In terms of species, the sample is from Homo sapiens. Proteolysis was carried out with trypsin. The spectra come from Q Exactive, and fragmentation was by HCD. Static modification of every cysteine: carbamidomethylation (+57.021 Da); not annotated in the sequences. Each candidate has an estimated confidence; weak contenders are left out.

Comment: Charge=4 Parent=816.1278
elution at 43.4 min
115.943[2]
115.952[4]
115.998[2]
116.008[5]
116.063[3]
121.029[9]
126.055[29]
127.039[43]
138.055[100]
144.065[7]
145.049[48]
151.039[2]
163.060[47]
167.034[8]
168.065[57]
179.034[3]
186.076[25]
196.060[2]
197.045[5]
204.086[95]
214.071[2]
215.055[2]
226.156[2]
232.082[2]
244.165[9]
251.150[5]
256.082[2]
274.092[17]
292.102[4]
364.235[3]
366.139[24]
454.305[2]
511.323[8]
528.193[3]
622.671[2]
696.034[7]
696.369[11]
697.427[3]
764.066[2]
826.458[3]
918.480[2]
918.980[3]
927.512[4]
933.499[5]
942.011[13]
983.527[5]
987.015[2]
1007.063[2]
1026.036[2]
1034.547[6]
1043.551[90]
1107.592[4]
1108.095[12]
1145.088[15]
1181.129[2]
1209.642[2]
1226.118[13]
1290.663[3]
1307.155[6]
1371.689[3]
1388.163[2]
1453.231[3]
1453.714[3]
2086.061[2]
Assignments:
ion	m/z
HexNAc fragment oxonium	138.055
HexNAc fragment oxonium	144.065
HexNAc-2H2O oxonium	168.065
HexNAc-H2O oxonium	186.076
HexNAc oxonium	204.086
y2-H2O	226.156
y2	244.165
b2	251.150
b3	364.235
HexHexNAc oxonium	366.139
y4	454.305
y5	511.323
Hex2HexNAc oxonium	528.193
Y1(3+)	696.034
Y1(3+) M+1	696.369
y7	697.427
y8	826.458
y9	927.512
Y0(2+)	942.011
Y1(2+)	1043.551
Y2(2+)	1145.088
Y3(2+)	1226.118
Y4(2+)	1307.155
Y5(2+)	1388.163
Y1	2086.061
Match: LHINHNNLTESVGPLPK carrying about 1378 Da of N-glycan of unsettled composition
Certainty: highly likely